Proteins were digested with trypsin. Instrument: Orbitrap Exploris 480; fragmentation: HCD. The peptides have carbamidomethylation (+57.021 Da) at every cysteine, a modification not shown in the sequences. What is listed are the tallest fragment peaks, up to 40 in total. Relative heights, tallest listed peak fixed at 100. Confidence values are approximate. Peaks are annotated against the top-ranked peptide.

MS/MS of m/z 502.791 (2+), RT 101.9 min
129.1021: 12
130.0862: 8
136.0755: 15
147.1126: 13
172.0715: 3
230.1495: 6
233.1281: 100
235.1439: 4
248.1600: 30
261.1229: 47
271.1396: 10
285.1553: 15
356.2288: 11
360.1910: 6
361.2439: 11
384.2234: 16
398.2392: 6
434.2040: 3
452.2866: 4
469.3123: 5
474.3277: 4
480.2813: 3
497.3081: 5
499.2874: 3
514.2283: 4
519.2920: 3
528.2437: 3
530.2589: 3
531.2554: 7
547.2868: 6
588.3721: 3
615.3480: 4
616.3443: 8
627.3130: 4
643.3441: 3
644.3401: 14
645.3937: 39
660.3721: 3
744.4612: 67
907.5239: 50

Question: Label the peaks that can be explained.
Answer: y1 = 147.1126 | y2 = 248.1600 | y3 = 361.2439 | y4 = 474.3277 | y5 = 588.3721 | y6 = 645.3937 | y7 = 744.4612 | y8 = 907.5239 | b2 = 261.1229 | b3 = 360.1910 | b5 = 531.2554 | b6 = 644.3401 | y1-H2O = 129.1021 | y1-NH3 = 130.0862 | y2-H2O = 230.1495 | b5-NH3 = 514.2283 | b6-NH3 = 627.3130 | a2 = 233.1281 | a6 = 616.3443 | internal GN = 172.0715 | internal VGN = 271.1396 | internal GNL = 285.1553 | internal VGNL = 384.2234 | internal GNLI = 398.2392 | internal YVGN = 434.2040 | Y immonium = 136.0755

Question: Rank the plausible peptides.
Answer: PYVGNLITK
Conf.: 0.99
Competing matches: -

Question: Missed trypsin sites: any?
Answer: Missed sites: 0.

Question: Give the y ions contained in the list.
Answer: y1, y2, y3, y4, y5, y6, y7 and y8.